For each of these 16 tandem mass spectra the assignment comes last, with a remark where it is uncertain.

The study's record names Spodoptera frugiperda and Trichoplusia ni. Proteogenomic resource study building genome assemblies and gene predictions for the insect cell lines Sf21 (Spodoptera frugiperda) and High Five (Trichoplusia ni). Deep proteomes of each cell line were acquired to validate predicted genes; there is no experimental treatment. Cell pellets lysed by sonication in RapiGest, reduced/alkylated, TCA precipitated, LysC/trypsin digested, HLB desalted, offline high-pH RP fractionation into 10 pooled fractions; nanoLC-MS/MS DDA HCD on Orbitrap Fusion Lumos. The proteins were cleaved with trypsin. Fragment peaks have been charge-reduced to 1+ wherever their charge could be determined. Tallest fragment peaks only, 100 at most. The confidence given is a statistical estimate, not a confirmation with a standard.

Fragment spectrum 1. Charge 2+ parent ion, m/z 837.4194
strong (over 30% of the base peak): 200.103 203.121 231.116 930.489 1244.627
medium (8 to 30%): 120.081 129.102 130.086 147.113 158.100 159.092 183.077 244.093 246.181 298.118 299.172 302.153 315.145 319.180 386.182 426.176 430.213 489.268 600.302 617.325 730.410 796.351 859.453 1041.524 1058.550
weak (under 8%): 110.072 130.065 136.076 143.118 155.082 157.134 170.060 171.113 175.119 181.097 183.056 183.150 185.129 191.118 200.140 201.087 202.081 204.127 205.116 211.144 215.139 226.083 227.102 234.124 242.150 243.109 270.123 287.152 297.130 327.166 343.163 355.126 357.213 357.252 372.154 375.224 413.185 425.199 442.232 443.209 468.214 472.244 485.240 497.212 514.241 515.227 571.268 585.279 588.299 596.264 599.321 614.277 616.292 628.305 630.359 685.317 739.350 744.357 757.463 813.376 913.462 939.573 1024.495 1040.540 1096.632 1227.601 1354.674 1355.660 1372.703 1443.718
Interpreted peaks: y1 at 147.11, y2 at 246.18, y3 at 375.22, y4 at 489.27, y5 at 617.33, y6 at 730.41, y7 at 859.45, y8 at 930.49, y9 at 1058.55, y10 at 1244.63, y12 at 1443.72, b2 at 231.12, b3 at 302.15, b4 at 430.21, b5 at 616.29, b6 at 744.36, y1-H2O at 129.10, y1-NH3 at 130.09, y3-H2O at 357.21, y4-NH3 at 472.24, y5-H2O at 599.32, y5-NH3 at 600.30, y8-NH3 at 913.46, y9-H2O at 1040.54, y9-NH3 at 1041.52, y10-NH3 at 1227.60, y11-H2O at 1354.67, y11-NH3 at 1355.66, b4-NH3 at 413.19, a2 at 203.12, a5 at 588.30, int VA-CO at 143.12, int VA at 171.11, int AE-H2O at 183.08, int AQ at 200.10, int AE at 201.09, int NE-H2O at 226.08, int LQ at 242.15, int QN at 243.11, int NE at 244.09, int QW-CO at 287.15, int VAQ at 299.17, int QW at 315.15, int NEV at 343.16, int QNE at 372.15, int AQW at 386.18, int QAEL at 442.23, int ELQN at 485.24, int AQWQ at 514.24, int WQAE at 515.23, Imm-W at 159.09, a2 iso1 at 204.13
Best hit: MVAQWQAELQNEVK
Conf.: 0.99

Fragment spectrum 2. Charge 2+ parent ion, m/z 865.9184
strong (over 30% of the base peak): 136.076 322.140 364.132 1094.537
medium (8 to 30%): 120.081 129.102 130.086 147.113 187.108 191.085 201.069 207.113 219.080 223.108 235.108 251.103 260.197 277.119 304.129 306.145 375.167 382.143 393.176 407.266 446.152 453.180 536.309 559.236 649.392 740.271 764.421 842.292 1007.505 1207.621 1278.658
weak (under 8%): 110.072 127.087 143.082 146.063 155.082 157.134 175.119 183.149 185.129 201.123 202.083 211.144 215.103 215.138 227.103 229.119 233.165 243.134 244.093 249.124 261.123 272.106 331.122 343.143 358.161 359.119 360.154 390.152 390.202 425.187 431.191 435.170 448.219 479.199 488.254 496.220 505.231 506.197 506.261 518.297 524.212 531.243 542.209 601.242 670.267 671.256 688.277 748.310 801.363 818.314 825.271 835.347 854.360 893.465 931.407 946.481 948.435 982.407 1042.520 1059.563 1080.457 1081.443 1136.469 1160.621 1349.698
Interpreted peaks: y1 at 147.11, y2 at 260.20, y3 at 407.27, y4 at 536.31, y5 at 649.39, y6 at 764.42, y7 at 893.47, y8 at 1007.51, y9 at 1094.54, y10 at 1207.62, y11 at 1278.66, y12 at 1349.70, b2 at 219.08, b3 at 382.14, b4 at 453.18, b5 at 524.21, y1-H2O at 129.10, y1-NH3 at 130.09, y4-H2O at 518.30, b2-H2O at 201.07, b3-H2O at 364.13, b4-H2O at 435.17, a2 at 191.09, a4 at 425.19, a5 at 496.22, int AA at 143.08, int AL-CO at 157.13, int AL at 185.13, int LS at 201.12, int SN at 202.08, int YA-CO at 207.11, int IE-CO at 215.14, int SY-CO at 223.11, int DI at 229.12, int YA at 235.11, int IE at 243.13, int NE at 244.09, int EF-CO at 249.12, int SY at 251.10, int EF at 277.12, int SYA-H2O at 304.13, int YAA at 306.15, int SYA at 322.14, int SNE at 331.12, int EDI at 358.16, int NED at 359.12, int IEF at 390.20, int SYAA at 393.18, int SNED at 446.15, int DIEF at 505.23, Imm-F at 120.08, Imm-Y at 136.08
Best hit: MSYAALSNEDIEFIK
Conf.: 0.99

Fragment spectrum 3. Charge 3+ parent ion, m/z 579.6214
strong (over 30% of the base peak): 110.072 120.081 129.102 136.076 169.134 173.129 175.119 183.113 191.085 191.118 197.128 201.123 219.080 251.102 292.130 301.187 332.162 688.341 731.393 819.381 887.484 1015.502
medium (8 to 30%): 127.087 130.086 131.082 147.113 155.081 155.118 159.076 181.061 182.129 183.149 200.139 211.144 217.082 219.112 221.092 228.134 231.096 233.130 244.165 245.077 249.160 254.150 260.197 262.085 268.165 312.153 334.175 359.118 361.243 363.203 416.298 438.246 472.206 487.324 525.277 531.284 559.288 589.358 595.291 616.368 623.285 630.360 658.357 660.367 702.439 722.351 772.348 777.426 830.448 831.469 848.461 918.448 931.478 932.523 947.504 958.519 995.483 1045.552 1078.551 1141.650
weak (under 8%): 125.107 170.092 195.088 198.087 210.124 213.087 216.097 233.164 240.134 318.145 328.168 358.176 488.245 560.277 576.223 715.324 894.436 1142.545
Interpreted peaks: y1 at 147.11, y2 at 244.17, y3 at 301.19, y4 at 438.25, y5 at 525.28, y6 at 688.34, y7 at 819.38, y8 at 918.45, y9 at 1015.50, b2 at 219.08, b3 at 332.16, b6 at 623.29, b7 at 722.35, y1-H2O at 129.10, y1-NH3 at 130.09, b2-CH4SO at 155.08, b3-CH4SO at 268.17, b6-CH4SO at 559.29, b7-CH4SO at 658.36, a2 at 191.09, a6 at 595.29, int GAV at 228.13, int YGA at 292.13, int PVM at 328.17, int LYG at 334.18, int PVMYSH at 715.32, Imm-H at 110.07, Imm-Y at 136.08
Best hit: M(ox)ALYGAVPVMYSHGPK
Conf.: 0.99

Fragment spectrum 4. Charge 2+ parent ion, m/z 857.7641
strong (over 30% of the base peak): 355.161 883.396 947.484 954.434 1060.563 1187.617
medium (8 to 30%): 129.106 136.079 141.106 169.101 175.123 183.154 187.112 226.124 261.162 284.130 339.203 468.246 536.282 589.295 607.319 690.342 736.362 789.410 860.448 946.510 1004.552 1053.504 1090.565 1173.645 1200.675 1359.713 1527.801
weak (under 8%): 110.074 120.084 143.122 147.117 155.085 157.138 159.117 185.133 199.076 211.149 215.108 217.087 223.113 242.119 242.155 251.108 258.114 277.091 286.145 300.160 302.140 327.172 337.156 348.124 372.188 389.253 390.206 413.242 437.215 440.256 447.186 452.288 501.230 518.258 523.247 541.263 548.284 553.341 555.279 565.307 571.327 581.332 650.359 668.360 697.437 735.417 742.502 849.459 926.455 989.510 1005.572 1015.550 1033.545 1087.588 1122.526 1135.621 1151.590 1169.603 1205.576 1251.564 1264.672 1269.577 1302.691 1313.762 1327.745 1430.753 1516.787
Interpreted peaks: no ion series assigned
Best hit: no confident match

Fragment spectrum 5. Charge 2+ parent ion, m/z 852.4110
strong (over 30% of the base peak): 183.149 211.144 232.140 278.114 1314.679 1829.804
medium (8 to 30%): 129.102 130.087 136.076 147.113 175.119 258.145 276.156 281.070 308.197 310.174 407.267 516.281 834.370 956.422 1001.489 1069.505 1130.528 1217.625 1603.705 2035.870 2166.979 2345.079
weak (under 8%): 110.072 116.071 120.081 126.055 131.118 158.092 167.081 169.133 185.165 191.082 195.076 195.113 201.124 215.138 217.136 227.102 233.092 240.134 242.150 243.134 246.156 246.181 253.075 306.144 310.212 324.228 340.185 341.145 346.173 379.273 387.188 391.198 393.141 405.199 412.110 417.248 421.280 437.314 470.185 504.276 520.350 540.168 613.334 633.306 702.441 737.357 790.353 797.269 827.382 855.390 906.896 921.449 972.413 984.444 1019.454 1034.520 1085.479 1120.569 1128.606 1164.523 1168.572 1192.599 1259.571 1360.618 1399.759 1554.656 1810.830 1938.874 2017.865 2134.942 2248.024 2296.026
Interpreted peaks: no ion series assigned
Best hit: no peptide assigned

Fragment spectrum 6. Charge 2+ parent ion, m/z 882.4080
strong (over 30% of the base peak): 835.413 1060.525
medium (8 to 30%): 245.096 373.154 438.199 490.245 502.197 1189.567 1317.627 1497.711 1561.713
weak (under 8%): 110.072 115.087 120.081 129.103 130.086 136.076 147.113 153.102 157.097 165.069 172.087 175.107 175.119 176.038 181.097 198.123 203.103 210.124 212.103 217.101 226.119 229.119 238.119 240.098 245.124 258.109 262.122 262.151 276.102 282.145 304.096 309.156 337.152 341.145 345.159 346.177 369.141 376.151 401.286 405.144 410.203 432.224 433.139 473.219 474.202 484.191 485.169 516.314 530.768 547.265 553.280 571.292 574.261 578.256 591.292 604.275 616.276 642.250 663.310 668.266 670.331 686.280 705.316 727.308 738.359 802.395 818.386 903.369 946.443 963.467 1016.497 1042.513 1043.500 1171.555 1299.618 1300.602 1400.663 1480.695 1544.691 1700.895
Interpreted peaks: no ion series assigned
Best hit: not identified

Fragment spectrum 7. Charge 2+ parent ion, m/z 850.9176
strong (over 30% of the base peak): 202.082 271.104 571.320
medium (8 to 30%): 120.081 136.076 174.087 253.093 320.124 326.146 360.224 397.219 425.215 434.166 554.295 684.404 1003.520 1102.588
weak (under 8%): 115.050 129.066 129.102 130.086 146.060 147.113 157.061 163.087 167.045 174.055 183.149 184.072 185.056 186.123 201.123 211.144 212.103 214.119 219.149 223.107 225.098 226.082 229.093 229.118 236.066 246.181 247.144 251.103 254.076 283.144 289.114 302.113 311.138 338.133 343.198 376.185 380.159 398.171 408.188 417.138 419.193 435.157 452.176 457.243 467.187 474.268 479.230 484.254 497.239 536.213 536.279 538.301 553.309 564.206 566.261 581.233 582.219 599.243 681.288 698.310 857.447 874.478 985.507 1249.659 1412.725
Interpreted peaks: y11 at 1102.59, y12 at 1249.66, y13 at 1412.73, b3 at 289.11, b4 at 452.18, b5 at 599.24, b2-H2O at 157.06, b3-H2O at 271.10, b4-H2O at 434.17, b5-H2O at 581.23, b5-NH3 at 582.22, Imm-F at 120.08, Imm-Y at 136.08
Best hit: SSNYFSALGEARGSVR
Conf.: 0.45
Could also be: anything else 0.55

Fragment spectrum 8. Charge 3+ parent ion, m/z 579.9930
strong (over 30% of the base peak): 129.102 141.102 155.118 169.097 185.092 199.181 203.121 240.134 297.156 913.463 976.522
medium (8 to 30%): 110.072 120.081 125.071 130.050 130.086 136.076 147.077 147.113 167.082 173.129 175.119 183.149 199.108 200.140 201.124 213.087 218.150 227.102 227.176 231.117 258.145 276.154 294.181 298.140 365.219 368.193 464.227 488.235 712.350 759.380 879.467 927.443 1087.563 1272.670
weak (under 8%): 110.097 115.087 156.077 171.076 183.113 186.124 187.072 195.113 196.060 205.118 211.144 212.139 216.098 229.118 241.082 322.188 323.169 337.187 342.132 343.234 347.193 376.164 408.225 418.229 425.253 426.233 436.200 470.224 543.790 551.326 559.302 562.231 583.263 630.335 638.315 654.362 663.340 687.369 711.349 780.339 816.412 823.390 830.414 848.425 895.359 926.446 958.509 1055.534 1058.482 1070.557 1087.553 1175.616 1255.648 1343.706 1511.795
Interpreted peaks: y1 at 147.11, y2 at 218.15, y3 at 347.19, y4 at 418.23, y6 at 654.36, y8 at 879.47, y9 at 976.52, y11 at 1175.62, y12 at 1272.67, y13 at 1343.71, y15 at 1511.80, b2 at 227.18, y1-H2O at 129.10, y1-NH3 at 130.09, y2-H2O at 200.14, y2-NH3 at 201.12, y9-H2O at 958.51, y10-NH3 at 1087.55, y10-H2O²⁺ at 543.79, y12-NH3 at 1255.65, a2 at 199.18, int PAA at 240.13, int PAQ at 297.16, int QPP at 323.17, int PAAP at 337.19, int APAQ at 368.19, int PAAPA at 408.23, int PPQHV at 559.30, int PPQHVA at 630.34, Imm-H at 110.07
Best hit: ILPAAPAQPPQHVAEAK
Conf.: 0.99

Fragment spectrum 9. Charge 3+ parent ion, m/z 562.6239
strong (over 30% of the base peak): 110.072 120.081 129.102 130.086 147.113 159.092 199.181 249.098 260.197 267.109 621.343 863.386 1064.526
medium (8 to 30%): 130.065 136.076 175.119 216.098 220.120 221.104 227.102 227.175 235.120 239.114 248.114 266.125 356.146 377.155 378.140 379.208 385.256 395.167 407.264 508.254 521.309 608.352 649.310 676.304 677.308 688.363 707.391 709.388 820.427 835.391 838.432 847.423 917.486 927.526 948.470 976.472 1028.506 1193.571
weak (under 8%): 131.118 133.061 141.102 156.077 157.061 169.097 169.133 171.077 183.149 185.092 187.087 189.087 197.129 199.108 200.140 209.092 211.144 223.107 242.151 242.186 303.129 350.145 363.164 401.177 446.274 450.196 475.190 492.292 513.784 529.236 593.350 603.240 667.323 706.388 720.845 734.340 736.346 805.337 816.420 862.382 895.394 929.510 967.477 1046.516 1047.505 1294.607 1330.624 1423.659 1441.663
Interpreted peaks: no ion series assigned
Best hit: none found

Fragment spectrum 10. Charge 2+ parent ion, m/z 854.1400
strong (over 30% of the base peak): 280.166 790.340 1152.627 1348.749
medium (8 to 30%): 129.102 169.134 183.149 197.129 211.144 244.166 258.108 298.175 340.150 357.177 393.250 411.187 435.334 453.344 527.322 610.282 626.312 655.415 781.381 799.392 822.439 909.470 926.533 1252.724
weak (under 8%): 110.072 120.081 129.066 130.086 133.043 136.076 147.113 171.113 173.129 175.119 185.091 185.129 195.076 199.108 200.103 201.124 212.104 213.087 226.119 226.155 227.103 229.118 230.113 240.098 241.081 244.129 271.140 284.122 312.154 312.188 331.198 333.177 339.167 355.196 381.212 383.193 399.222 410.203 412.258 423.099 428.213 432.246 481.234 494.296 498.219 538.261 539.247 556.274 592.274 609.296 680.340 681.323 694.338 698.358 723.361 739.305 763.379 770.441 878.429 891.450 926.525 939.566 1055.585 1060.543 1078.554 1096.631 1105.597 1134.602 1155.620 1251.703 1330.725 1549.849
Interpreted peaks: no ion series assigned
Best hit: unassigned

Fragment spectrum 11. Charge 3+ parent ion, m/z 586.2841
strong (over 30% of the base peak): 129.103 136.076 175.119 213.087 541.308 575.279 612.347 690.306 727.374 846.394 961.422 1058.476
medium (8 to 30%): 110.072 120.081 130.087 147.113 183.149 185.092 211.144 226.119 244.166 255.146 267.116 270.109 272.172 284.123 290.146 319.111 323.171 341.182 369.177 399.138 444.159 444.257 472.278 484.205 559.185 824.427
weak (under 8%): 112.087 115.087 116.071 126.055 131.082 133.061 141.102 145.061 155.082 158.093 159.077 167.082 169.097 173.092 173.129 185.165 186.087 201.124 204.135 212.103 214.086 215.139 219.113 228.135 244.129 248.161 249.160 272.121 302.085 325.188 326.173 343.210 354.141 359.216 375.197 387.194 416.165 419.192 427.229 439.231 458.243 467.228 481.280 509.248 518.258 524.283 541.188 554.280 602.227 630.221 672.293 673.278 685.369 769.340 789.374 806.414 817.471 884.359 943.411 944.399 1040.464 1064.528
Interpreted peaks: no ion series assigned
Best hit: none found

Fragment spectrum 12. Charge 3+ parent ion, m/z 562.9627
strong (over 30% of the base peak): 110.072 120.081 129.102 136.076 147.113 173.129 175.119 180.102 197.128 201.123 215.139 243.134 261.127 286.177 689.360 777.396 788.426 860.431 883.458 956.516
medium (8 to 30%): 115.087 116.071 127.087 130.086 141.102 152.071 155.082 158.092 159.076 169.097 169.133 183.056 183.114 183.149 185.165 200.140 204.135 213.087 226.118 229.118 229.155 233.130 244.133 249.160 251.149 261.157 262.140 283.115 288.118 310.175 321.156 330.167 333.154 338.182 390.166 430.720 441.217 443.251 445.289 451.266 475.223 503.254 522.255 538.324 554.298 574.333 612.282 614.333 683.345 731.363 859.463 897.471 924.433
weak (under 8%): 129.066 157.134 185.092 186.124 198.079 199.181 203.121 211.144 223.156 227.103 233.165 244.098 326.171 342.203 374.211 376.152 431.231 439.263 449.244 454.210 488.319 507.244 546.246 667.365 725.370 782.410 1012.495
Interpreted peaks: no ion series assigned
Best hit: unknown

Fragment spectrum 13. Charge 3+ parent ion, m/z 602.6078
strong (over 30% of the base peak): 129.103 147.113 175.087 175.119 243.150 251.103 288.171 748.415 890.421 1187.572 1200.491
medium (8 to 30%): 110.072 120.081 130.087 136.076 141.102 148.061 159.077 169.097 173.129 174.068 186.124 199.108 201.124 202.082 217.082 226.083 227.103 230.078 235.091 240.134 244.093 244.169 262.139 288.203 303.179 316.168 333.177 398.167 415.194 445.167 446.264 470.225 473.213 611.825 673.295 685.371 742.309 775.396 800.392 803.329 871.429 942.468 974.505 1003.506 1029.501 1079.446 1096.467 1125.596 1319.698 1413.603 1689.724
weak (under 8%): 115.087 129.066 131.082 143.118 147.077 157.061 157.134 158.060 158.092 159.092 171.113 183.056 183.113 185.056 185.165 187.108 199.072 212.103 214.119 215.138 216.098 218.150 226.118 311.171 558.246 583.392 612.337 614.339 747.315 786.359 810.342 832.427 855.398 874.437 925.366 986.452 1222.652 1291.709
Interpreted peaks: no ion series assigned
Best hit: no confident match

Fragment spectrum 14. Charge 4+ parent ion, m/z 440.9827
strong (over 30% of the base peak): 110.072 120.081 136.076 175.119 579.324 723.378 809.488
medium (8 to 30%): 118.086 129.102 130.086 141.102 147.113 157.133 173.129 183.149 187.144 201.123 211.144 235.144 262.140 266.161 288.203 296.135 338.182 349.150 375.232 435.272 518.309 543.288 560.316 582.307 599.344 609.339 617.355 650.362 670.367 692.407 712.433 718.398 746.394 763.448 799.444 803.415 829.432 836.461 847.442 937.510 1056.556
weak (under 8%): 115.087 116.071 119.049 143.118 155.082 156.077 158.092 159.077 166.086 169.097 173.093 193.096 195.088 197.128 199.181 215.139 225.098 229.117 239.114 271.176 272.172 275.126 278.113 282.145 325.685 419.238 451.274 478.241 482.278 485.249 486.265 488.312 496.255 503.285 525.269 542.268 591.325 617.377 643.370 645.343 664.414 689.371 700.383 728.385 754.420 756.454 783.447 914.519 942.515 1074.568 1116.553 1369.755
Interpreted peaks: no ion series assigned
Best hit: no reliable match

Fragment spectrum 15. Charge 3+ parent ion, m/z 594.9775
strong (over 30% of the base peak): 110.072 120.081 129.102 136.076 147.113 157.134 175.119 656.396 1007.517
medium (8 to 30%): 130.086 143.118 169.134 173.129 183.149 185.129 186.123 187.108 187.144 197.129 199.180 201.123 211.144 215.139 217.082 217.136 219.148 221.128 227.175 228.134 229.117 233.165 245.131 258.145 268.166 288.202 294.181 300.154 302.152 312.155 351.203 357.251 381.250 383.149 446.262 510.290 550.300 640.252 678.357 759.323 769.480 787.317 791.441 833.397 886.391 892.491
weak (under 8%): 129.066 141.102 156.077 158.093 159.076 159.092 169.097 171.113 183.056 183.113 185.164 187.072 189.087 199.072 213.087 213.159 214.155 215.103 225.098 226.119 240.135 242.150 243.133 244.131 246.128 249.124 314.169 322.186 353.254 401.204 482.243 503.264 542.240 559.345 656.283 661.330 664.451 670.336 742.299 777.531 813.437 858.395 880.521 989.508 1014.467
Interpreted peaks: no ion series assigned
Best hit: unidentified

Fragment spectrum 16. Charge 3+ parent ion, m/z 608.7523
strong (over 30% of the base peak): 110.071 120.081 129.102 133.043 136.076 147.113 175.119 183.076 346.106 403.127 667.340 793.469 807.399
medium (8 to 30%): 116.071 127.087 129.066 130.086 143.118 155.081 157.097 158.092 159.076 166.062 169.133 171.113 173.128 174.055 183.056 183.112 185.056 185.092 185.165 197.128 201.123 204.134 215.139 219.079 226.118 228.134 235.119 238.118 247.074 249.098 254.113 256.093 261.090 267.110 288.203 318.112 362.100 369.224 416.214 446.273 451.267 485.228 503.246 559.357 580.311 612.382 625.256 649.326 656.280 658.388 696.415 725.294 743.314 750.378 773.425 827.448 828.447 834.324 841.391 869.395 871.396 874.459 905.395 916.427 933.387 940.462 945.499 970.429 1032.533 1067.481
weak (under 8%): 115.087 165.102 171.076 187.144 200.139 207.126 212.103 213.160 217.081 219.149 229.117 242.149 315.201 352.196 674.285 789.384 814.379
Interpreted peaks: no ion series assigned
Best hit: unknown